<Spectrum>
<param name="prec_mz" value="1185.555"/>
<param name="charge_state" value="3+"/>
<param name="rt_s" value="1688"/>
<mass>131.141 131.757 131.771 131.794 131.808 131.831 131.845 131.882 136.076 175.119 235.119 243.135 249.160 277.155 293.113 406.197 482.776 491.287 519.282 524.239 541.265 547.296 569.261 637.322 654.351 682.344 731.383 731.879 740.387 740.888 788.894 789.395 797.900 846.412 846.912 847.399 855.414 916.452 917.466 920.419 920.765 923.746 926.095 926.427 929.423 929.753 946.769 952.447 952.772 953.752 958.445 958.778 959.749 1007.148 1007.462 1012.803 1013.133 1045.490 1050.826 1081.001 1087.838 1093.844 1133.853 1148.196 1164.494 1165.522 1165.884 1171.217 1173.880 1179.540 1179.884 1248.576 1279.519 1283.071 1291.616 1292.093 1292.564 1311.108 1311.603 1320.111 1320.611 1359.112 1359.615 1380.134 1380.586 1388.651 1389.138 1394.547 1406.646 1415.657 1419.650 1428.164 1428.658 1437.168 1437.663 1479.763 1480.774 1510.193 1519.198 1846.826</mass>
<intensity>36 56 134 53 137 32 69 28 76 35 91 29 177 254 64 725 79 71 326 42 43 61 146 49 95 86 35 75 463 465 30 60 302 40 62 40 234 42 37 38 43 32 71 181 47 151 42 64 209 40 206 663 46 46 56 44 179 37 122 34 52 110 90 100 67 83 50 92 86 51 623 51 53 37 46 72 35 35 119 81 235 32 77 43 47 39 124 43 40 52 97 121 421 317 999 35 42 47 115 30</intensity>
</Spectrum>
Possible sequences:
- IYELYPHGSTSFATYDDDGVTEEYRTGRGVR | high
Monoisotopic mass: 3553.6386 Da | Explained intensity: 55% | Protein match: Glycoside hydrolase family 31 (Amuc_1008, B2UQU9) | Protein positions: 692-722 | Species: Akkermansia muciniphila | Order not fixed by the main ion series: I1-Y2, P6-H7, G8-D16, G19-E22, Y24-V30
Assigned peaks: 175.119 is y1 | 482.776 is y8(2+) | 547.296 is y9(2+) | 1479.763 is y13 | 740.387 is y13(2+) | 797.900 is y14(2+) | 855.414 is y15(2+) | 1320.111 is y24(2+) | 1437.168 is y26(2+) | 277.155 is b2 | 406.197 is b3 | 519.282 is b4 | 682.344 is b5 | 916.452 is b7 | 731.383 is y13-18(2+) | 731.879 is y13-17(2+) | 788.894 is y14-18(2+) | 846.412 is y15-18(2+) | 1283.071 is y23-17(2+) | 1311.108 is y24-18(2+) | 1428.164 is y26-18(2+) | 249.160 is a2 | 491.287 is a4 | 654.351 is a5 | 1179.540 is parent-18(3+) | 1179.884 is parent-17(3+) | 235.119 is PH internal | 243.135 is EL internal | 293.113 is YE internal | 569.261 is YELY internal | 136.076 is Y immonium | 740.888 is y13(2+) 13C | 846.912 is y15-18(2+) 13C | 1320.611 is y24(2+) 13C | 1437.663 is y26(2+) 13C | 1480.774 is y13 13C

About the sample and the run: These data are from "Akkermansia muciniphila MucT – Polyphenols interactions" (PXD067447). The specimen is from Akkermansia muciniphila ATCC BAA-835. Recorded for this sample: strain: MucT (ATCC BAA-835); material: cells; medium: basal medium; treatment: vehicle control; time: 12 h. The proteins were cleaved with trypsin. The spectra come from Orbitrap Exploris 480, and fragmentation was by HCD.